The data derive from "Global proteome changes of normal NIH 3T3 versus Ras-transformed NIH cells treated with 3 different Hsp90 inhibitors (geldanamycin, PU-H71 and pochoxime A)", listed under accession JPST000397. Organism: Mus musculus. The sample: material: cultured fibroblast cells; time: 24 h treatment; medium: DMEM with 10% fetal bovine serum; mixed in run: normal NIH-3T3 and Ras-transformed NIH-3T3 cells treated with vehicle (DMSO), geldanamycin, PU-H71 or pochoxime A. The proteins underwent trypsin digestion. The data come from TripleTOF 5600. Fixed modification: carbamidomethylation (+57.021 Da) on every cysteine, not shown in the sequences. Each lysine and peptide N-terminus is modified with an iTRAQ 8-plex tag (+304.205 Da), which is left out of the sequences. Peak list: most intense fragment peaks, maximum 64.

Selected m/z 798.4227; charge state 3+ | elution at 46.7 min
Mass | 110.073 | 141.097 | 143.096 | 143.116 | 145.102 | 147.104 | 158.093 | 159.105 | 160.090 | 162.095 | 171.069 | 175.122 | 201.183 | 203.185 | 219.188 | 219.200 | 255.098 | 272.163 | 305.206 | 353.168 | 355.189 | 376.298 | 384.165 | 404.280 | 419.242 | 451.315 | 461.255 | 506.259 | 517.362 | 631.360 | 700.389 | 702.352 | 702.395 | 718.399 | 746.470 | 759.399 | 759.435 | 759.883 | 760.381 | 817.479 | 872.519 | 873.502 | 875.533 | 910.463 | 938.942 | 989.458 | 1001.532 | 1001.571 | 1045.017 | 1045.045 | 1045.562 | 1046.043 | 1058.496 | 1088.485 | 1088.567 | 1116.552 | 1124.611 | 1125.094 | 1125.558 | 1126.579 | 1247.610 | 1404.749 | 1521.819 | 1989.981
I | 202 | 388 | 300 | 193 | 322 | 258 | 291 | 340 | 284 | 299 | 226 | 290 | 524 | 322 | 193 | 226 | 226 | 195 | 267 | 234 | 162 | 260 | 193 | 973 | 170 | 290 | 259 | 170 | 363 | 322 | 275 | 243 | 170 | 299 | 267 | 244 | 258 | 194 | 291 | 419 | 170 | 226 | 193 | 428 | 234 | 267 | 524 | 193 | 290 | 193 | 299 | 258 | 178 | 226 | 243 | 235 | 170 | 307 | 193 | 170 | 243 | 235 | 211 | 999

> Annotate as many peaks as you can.
ion	m/z
y1 +R	175.122
y4 +AQS	461.255
y6 +GI	631.360
y7 +A	702.395
y8 +G	759.399
y10 +EL	1001.532
y11 +D	1116.552
y12 +M	1247.610
y13++ +R	702.352
y14++ +D	759.883
y18++	938.942
y19 +L	1989.981
b1 +V	404.280
b2 +L	517.362
b5 +SAA	746.470
b15++	910.463
y1-NH3	158.093
internal LSA	272.163
y14++ M+1	760.381

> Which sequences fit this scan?
VLSAAEDRMDELGAGIAQSR, probability 99%

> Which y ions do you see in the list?
y1, y4, y6, y7, y8, y10, y11, y12, y13, y14, y18 and y19.

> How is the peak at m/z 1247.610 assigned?
Assignment for m/z 1247.610: y12, i.e. the last 12 residues (MDELGAGIAQSR), charge 1+.

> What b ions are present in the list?
b1, b2, b5 and b15.